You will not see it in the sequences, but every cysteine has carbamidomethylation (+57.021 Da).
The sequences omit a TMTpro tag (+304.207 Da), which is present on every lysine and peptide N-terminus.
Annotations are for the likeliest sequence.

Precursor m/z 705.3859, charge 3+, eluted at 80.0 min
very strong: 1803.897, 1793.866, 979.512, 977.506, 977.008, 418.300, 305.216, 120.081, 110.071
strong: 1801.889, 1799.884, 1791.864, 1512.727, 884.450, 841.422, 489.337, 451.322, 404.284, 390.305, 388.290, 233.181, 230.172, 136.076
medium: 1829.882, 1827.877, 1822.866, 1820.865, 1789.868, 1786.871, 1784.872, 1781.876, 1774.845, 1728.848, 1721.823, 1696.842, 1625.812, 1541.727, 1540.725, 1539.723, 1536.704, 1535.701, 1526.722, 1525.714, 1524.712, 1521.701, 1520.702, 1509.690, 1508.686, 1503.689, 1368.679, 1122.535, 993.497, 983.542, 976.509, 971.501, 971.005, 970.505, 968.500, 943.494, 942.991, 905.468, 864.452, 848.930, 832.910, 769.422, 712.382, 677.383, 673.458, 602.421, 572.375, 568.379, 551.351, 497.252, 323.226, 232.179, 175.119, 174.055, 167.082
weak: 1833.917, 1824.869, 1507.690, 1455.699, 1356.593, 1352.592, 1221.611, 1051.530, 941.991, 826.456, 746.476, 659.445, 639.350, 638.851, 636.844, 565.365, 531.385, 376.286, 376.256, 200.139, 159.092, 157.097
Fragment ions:
  120.081 immonium F
  136.076 immonium Y
  305.216 whole tag
  390.305 a1
  418.300 b1
  451.322 y1
  489.337 b2
  497.252 y5++
  565.365 y2
  602.421 b3
  659.445 b4
  746.476 b5
  848.930 y12++
  993.497 y5
  1122.535 y6
  1221.611 y7
  1368.679 y8
  1455.699 y9
  1512.727 y10
  1625.812 y11
  1696.842 y12
Sequence: LALGSFVEEYNNK with a sodium ion in place of a proton (+21.982 Da); the site is not settled [fairly confident]
Protein match: DDB1- and CUL4-associated factor 7 (DCAF7, P61962)
Protein's organism: Homo sapiens
Neutral mass: 2113.136 Da

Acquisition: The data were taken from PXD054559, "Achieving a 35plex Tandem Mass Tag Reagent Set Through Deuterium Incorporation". Species of origin: Homo sapiens. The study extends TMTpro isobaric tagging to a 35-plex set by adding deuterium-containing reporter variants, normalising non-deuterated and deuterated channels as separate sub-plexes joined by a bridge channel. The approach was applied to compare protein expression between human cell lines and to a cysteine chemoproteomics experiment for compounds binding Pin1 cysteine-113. Sample details: material: cells. Proteins were cut into peptides with trypsin. How were the ions fragmented? By HCD.